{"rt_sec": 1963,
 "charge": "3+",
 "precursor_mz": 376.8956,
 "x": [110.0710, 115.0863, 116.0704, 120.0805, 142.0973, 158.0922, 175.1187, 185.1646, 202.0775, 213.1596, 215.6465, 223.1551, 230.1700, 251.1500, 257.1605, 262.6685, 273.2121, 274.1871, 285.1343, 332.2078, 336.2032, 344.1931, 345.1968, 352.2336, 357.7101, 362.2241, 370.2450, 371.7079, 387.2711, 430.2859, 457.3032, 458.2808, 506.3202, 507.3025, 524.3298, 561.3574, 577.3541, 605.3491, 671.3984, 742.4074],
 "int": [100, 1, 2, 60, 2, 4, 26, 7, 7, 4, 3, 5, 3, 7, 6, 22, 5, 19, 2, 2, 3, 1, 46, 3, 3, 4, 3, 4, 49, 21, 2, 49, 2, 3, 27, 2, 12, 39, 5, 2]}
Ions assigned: 175.1187: y1; 274.1871: y2; 387.2711: y3; 524.3298: y4; 262.6685: y4^2; 671.3984: y5; 336.2032: y5^2; 345.1968: b1; 458.2808: b2; 605.3491: b3; 742.4074: b4; 371.7079: b4^2; 158.0922: y1-NH3; 257.1605: y2-NH3; 370.2450: y3-NH3; 506.3202: y4-H2O; 507.3025: y4-NH3; 430.2859: a2; 577.3541: a3; 185.1646: LV-CO internal; 213.1596: LV internal; 223.1551: HL-CO internal; 251.1500: HL internal; 285.1343: FH internal; 110.0710: immonium H; 120.0805: immonium F; 230.1700: tag ion
Best candidate: [TMT6plex]-DIFHLVR
Certainty: confident, 99%
Modifications: a TMT 6/10/11-plex tag on the N-terminus
Formula: C50[13C]4H86N13[15N]O12
Explained intensity: 93%
Bond coverage: 6 of 6
Protein: Transketolase (EU348_10100, A0A411DMD5)
Position in protein: 409-415
Precursor neutral mass: 1127.665 Da

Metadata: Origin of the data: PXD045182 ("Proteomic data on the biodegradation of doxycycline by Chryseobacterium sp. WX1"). Species: Chryseobacterium sp. P567. The sample: strain: WX1; material: cells; time: 24 h; medium: doxycycline degradation medium. Proteins were subjected to digestion with trypsin. Spectra were acquired by HCD fragmentation; the instrument was Orbitrap Exploris 480.